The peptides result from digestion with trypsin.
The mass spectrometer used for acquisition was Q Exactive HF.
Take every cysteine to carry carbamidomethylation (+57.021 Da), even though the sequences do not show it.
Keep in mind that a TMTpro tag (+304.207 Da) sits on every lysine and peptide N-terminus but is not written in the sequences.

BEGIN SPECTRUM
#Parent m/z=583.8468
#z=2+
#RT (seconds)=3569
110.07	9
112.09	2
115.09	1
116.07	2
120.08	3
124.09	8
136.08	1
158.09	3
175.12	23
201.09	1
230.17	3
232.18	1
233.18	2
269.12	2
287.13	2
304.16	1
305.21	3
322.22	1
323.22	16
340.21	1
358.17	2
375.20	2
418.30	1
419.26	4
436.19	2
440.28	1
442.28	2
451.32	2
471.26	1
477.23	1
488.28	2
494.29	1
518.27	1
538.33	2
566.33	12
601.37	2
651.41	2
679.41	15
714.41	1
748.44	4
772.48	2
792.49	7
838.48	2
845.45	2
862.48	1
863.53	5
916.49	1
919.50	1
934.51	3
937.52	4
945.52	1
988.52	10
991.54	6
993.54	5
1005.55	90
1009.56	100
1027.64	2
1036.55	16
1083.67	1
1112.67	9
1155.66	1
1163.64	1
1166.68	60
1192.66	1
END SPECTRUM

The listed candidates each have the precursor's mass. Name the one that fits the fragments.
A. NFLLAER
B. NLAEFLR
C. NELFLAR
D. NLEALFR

Answer: A

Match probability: 99%
Peak annotations:
112.09,immonium R-NH3
120.08,immonium F
158.09,y1-NH3
175.12,y1
287.13,y2-NH3
304.16,y2
305.21,intact tag
358.17,y3-NH3
375.20,y3
419.26,b1
471.26,y4-NH3
488.28,y4
538.33,a2
566.33,b2
601.37,y5
651.41,a3
679.41,b3
748.44,y6
792.49,b4
863.53,b5
1166.68,parent